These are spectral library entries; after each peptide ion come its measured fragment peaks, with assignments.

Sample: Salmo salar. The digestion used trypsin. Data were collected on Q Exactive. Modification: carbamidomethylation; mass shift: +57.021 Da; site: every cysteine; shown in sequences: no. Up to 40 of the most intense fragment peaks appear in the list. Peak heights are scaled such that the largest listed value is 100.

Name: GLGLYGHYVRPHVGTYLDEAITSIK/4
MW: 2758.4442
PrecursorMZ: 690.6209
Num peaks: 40
171.113 39 b2
175.053 30
225.122 19
228.134 46 b3
242.149 63
245.076 29 internal-DE
260.196 26 y2
303.112 79
313.223 27
316.114 24 internal-DEA
347.229 42 y3
448.276 95 y4
473.217 22
561.362 56 y5
603.324 18
631.329 42
632.404 64 y6
668.844 23
675.857 26 b12++
710.869 21
761.440 45 y7
772.407 23
794.395 59
795.410 70
804.424 33 b15++
829.919 25
864.453 25
865.450 32
871.958 28
876.466 90 y8
886.457 39
907.478 28
914.969 68
960.496 37 b9
964.499 100
1000.010 43 b18++
1073.572 20
1134.603 19 y10-H2O
1205.640 23
1301.679 23
Reliability: confident

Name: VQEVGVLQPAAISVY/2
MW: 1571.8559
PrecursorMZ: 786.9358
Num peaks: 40
159.113 51
169.097 46 internal-PA
182.081 37 y1
201.123 38 internal-IS
228.134 73 b2
240.134 100 internal-PAA
281.149 24 y2
325.223 40
351.166 29
353.218 51 internal-PAAI
357.176 80 b3
408.224 30
422.240 32
440.253 22 internal-PAAIS
468.248 18
496.242 42 b5-NH3
513.266 27 b5
521.310 18
550.298 12
584.335 11 a6
609.325 15
612.335 48 b6
626.353 28
637.363 8
707.404 9 b7-H2O
720.388 20 y7
725.419 32 b7
736.368 12
754.408 17
794.429 8
830.445 10 y8-H2O
835.465 11 b8-H2O
836.450 13 b8-NH3
853.477 58 b8
950.527 7 b9
986.406 16
1007.566 10
1051.526 7
1092.598 12 b11
1133.484 19
Reliability: confident